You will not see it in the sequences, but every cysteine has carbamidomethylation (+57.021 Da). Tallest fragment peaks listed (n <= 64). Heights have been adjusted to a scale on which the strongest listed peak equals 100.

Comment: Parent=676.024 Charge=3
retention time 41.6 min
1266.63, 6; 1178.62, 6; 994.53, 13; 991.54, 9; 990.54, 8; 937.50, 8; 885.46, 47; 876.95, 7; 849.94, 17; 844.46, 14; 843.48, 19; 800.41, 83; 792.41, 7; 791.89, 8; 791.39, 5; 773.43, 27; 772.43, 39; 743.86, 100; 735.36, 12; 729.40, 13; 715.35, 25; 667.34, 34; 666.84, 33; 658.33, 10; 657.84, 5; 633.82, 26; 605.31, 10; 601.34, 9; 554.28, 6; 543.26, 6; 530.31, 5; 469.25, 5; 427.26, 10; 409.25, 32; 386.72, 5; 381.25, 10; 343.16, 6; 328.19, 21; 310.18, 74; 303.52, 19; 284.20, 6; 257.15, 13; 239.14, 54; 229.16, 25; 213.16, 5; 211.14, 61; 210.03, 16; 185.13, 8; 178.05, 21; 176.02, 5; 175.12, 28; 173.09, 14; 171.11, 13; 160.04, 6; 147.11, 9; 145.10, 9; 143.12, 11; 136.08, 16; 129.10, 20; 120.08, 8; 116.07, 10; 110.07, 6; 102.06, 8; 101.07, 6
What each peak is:
175.12,y1
530.31,y4
601.34,y5
729.40,y6
937.50,y8
469.25,y8²⁺
994.53,y9
605.31,y11²⁺
1266.63,y12
633.82,y12²⁺
715.35,y13²⁺
743.86,y14²⁺
800.41,y15²⁺
849.94,y16²⁺
885.46,y17²⁺
257.15,b2
328.19,b3
427.26,b4
791.39,y15-H2O²⁺
791.89,y15-NH3²⁺
876.95,y17-NH3²⁺
239.14,b2-H2O
310.18,b3-H2O
409.25,b4-H2O
116.07,a1
229.16,a2
143.12,int(AV-CO)
171.11,int(AV)
185.13,int(IA)
213.16,int(VI)
284.20,int(IAV)
101.07,Imm-Q
110.07,Imm-H
136.08,Imm-Y
Peptide candidates:
#1 (+42.01)-TIAVIGYGSQGHAQAQNLR (55%)
Neutral mass: 2025.050 Da

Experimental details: The sample was taken from Cohnella sp. Experimental condition: strain: 56 VKM B-36720; genome: JAZDQE000000000; material: culture supernatant (secretome); extract: in-gel tryptic digest. The protease here was trypsin. How were the spectra acquired? On Q Exactive HF, using HCD.